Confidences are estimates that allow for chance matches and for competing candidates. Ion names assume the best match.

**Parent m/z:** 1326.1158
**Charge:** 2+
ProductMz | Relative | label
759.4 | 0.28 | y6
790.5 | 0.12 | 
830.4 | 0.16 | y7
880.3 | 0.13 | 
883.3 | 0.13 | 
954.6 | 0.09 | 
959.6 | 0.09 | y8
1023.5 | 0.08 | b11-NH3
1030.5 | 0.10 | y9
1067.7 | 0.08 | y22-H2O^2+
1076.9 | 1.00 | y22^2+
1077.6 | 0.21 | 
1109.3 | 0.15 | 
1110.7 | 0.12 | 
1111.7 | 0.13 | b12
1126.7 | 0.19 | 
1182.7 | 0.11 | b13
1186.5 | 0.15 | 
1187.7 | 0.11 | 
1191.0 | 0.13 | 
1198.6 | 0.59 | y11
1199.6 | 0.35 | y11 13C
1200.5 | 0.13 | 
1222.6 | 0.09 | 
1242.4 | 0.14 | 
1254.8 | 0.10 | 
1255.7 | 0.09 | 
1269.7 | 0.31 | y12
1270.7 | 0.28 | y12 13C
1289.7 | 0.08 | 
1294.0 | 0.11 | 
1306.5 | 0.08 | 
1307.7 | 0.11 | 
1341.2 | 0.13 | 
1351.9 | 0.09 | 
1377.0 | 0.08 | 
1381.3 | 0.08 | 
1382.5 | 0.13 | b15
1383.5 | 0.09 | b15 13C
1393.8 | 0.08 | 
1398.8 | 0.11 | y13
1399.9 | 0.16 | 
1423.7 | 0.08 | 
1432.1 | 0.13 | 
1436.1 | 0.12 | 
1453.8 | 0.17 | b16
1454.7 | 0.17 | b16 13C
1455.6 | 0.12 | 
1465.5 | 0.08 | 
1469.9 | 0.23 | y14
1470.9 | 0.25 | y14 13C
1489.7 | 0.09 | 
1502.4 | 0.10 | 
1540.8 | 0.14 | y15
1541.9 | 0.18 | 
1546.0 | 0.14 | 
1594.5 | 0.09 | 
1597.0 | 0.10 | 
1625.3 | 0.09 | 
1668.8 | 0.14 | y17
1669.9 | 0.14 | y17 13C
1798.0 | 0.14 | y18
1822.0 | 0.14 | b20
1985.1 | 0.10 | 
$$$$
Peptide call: AAEEVPAGEEGAAAEAPAAEAPKEEEK
Match probability: 99%
Alternative assignments: -
PTMs: none
Mass error: -2.8 ppm
Bond coverage: 12 of 26
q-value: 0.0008
Species: Chlamydomonas reinhardtii
Neutral mass: 2650.217 Da
Residues whose order the peaks leave open: A1-V5, P6-E9, G11-A12, P17-A18, P22-K27

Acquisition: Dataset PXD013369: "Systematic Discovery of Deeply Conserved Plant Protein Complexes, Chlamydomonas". The biological source of the sample is Chlamydomonas reinhardtii. The digestion used trypsin. Low-resolution MS/MS; allow 0.5 m/z on fragment masses.